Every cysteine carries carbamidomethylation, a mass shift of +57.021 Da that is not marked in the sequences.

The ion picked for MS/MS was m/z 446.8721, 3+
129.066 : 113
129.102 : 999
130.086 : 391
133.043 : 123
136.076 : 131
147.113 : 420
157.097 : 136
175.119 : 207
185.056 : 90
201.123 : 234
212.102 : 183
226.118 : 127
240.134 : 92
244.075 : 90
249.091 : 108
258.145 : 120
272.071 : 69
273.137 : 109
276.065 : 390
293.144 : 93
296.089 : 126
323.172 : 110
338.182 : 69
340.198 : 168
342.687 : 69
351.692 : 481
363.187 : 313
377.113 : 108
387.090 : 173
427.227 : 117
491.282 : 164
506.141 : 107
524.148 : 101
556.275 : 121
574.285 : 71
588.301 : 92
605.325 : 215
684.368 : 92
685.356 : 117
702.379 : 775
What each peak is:
m/z 129.102: y1-H2O
m/z 130.086: y1-NH3
m/z 133.043: immonium C(cam)
m/z 147.113: y1
m/z 212.102: int PN
m/z 249.091: b2
m/z 258.145: y2-H2O
m/z 276.065: int CD
m/z 340.198: int PNK
m/z 342.687: y6-H2O++
m/z 351.692: y6++
m/z 363.187: y3
m/z 377.113: int TCD
m/z 427.227: int PNKS
m/z 491.282: y4
m/z 506.141: b4-H2O
m/z 524.148: b4
m/z 556.275: int PNKSE
m/z 588.301: y5-NH3
m/z 605.325: y5
m/z 684.368: y6-H2O
m/z 685.356: y6-NH3
m/z 702.379: y6
Ranked matches:
* M(+15.99)TCDIPNKSEK [99%]
Modified residues: oxidation on M1
Monoisotopic mass: 1337.5955 Da
Bonds covered: 7 of 10
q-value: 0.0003
From protein: DNA-directed RNA polymerase subunit beta (rpoB, Q73JJ7)
Location: 805-815
Taxon: Treponema denticola

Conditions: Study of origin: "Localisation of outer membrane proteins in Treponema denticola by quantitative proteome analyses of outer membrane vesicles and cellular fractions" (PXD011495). The biological material was derived from Treponema denticola ATCC 35405. Recorded for this sample: strain: ATCC 35405. Protease used: trypsin. Mass spectrometer: Q Exactive. Fragmentation method: HCD.